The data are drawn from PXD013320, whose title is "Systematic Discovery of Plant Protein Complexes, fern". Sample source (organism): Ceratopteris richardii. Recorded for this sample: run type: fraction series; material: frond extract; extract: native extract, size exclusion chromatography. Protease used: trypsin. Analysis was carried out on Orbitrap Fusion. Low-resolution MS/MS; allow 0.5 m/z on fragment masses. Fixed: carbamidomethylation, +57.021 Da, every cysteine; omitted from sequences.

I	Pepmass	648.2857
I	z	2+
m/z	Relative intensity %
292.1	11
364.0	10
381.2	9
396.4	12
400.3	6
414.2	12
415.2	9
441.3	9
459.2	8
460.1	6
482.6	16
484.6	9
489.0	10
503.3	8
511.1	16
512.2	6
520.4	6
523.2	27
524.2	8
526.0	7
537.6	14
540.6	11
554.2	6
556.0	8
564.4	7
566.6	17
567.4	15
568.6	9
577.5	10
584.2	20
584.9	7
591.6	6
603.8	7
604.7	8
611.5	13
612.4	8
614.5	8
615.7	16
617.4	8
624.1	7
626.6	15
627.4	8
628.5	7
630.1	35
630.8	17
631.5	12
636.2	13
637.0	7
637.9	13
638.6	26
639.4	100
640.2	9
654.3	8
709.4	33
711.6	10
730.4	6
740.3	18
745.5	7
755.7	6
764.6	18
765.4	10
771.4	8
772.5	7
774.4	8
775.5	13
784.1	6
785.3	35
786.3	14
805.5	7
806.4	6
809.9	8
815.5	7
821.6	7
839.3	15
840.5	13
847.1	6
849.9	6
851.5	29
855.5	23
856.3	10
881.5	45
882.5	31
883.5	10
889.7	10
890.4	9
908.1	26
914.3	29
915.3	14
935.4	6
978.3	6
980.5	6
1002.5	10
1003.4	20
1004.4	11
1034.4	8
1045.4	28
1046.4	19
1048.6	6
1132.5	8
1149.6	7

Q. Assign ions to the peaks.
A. y(2)-H2O (292.1), b(3)-H2O (364.0), y(3) (381.2), b(4) (511.1), b(4) isotope (512.2), y(9)++ (523.2), b(5)-H2O (624.1), parent-H2O++ (639.4), y(6) (654.3), y(7) (785.3), y(7) isotope (786.3), y(8) (914.3), y(9) (1045.4), y(9) isotope (1046.4), y(10) (1132.5)

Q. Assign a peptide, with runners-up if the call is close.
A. YSMEMSSVAYK
Confidence in the match: confident, 99%
Runners-up: none

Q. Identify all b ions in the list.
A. b4.

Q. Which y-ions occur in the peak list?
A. y3, y6, y7, y8, y9 and y10.

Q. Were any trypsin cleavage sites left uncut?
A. None were missed.